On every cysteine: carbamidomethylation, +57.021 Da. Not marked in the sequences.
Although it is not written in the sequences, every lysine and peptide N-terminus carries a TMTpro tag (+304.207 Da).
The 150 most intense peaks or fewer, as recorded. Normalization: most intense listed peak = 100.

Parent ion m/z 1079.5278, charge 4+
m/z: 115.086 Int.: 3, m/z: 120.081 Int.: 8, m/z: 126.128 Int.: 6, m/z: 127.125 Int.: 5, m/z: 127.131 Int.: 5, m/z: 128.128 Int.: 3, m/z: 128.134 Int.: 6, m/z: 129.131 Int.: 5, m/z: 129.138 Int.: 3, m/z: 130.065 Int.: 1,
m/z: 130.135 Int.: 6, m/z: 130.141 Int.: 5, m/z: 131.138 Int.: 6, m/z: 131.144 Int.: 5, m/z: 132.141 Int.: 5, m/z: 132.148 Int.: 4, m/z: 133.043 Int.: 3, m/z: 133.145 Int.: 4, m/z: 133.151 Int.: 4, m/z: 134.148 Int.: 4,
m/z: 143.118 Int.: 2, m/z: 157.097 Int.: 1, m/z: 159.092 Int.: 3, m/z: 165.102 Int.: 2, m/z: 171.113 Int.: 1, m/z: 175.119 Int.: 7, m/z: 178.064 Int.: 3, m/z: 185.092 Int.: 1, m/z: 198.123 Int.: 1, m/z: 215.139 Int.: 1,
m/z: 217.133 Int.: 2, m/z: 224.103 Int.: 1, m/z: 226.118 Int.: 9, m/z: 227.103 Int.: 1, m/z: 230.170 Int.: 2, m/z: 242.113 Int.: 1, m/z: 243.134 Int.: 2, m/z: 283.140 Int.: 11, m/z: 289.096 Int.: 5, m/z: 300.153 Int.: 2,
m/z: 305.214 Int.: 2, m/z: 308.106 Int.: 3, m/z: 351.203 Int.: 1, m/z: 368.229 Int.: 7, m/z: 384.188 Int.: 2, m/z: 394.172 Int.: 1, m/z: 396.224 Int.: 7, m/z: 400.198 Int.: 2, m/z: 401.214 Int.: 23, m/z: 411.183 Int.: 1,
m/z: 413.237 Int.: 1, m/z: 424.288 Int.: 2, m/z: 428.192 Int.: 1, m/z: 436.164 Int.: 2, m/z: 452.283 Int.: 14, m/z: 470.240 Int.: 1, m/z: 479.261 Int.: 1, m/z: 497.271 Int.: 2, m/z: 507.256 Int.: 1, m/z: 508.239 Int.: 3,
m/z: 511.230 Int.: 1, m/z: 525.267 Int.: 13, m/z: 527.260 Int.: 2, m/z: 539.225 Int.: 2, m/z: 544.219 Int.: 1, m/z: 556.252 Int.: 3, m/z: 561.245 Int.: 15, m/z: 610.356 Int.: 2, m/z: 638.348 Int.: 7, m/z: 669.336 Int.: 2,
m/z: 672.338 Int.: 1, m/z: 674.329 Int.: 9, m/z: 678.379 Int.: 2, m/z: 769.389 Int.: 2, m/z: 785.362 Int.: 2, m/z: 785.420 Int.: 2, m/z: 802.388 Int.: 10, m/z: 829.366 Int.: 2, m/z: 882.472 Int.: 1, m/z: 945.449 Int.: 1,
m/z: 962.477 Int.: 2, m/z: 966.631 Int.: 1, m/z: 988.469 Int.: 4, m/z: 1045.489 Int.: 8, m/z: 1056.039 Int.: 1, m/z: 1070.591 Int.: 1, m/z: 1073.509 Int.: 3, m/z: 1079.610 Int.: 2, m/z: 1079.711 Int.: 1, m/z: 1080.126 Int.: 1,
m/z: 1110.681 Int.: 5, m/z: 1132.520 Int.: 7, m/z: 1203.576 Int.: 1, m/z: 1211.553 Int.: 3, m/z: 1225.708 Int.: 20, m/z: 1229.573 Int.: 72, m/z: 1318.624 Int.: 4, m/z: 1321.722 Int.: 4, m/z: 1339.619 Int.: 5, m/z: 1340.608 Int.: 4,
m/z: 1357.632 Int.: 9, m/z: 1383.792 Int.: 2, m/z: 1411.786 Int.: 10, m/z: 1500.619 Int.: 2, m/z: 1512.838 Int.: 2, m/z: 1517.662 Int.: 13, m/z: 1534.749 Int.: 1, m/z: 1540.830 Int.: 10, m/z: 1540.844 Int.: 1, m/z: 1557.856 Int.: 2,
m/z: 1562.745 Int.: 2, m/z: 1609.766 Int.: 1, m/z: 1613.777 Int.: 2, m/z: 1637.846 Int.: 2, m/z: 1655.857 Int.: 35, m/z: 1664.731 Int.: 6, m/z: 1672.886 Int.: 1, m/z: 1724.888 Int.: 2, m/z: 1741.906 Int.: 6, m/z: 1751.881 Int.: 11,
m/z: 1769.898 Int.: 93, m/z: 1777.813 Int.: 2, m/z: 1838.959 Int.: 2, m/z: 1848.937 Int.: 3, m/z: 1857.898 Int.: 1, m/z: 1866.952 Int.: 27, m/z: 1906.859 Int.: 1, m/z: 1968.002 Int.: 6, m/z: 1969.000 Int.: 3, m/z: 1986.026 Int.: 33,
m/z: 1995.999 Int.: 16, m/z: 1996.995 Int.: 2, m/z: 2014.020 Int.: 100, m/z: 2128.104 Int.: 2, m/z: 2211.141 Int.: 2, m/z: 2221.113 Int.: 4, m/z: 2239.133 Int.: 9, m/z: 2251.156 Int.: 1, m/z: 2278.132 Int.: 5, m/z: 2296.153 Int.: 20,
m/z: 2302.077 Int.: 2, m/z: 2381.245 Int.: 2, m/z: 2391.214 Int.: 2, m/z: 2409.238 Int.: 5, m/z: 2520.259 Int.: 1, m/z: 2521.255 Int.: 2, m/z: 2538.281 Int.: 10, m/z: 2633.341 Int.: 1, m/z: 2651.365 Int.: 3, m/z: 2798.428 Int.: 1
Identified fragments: 175.119 y1 +R, 401.214 y3 +PE, 561.245 y4 +C, 674.329 y5 +L, 802.388 y6 +Q, 988.469 y7 +W, 1045.489 y8 +G, 1132.520 y9 +S, 1229.573 y10 +P, 1357.632 y11 +Q, 1517.662 y12 +C, 1664.731 y13 +F, 1777.813 y14 +L, 1906.859 y15 +E, 2302.077 y19, 452.283 b1 +F, 678.379 b3 +PE, 1110.681 b4 +K, 1225.708 b5 +D, 1411.786 b6 +W, 1540.830 b7 +E, 1655.857 b8 +D, 1769.898 b9 +N, 1866.952 b10 +P, 2014.020 b11 +F, 1056.039 b12²⁺ +P, 2239.133 b13 +Q, 2296.153 b14 +G, 2409.238 b15 +I, 2538.281 b16 +E, 2651.365 b17 +L, 2798.428 b18 +F, 384.188 y3-NH3, 544.219 y4-NH3, 785.362 y6-NH3, 1211.553 y10-H2O, 1339.619 y11-H2O, 1637.846 b8-H2O, 1751.881 b9-H2O, 1848.937 b10-H2O, 1995.999 b11-H2O, 2221.113 b13-H2O, 2278.132 b14-H2O, 2391.214 b15-H2O, 2520.259 b16-H2O, 2521.255 b16-NH3, 2633.341 b17-H2O, 1534.749 b20-H2O²⁺, 424.288 a1, 1383.792 a6, 1512.838 a7, 1741.906 a9, 1838.959 a10, 1986.026 a11, 2211.141 a13, 2381.245 a15, 143.118 int GI-CO, 157.097 int PS-CO, 171.113 int GI, 185.092 int PS, 198.123 int PQ-CO, 215.139 int IE-CO, 224.103 int PSG-H2O, 226.118 int PQ, 227.103 int PE, 242.113 int PSG, 243.134 int IE, 283.140 int PQG, 289.096 int CQ, 300.153 int GIE, 308.106 int FC, 396.224 int PQGI, 413.237 int GIEL, 428.192 int PSGW, 436.164 int FCQ, 470.240 int PFPQ, 525.267 int PQGIE, 527.260 int PFPQG, 556.252 int PSGWQ, 638.348 int PQGIEL, 669.336 int PSGWQL, 120.081 Imm-F, 133.043 Imm-C(cam), 159.092 Imm-W, 305.214 whole tag, 126.128 reporter ion, 127.125 reporter ion, 127.131 reporter ion, 128.128 reporter ion, 128.134 reporter ion, 129.131 reporter ion, 129.138 reporter ion, 130.135 reporter ion, 130.141 reporter ion, 131.138 reporter ion, 131.144 reporter ion, 132.141 reporter ion, 132.148 reporter ion, 133.145 reporter ion, 133.151 reporter ion, 134.148 reporter ion, 1996.995 b11-H2O iso1
Peptide: FPEKDWEDNPFPQGIELFCQPSGWQLCPER (almost certain)
Modified residues: only the fixed ones
Formula: C184[13C]14H286N44[15N]4O56S2
Mass error: +0.5 ppm
Cleavages seen: 27 of 29
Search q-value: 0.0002
Protein match: SET binding factor 1 (Sbf1, M0RAP5)
Protein positions: 31-60
Organism: Rattus norvegicus
Stretches of unproven order: P2-E3, P28-E29

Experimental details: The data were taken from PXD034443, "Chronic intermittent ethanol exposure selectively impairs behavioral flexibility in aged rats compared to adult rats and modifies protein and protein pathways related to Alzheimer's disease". The sample originates from Rattus norvegicus. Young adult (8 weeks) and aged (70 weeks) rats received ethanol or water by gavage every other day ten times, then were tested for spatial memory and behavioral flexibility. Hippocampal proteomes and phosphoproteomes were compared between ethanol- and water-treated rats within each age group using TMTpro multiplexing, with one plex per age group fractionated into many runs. Sample details: material: hippocampus; time: young adult (8 weeks old at start); tmt mix: ethanol gavage and water gavage rats; fraction: 5. The protease used was trypsin. Data acquired on Q Exactive HF.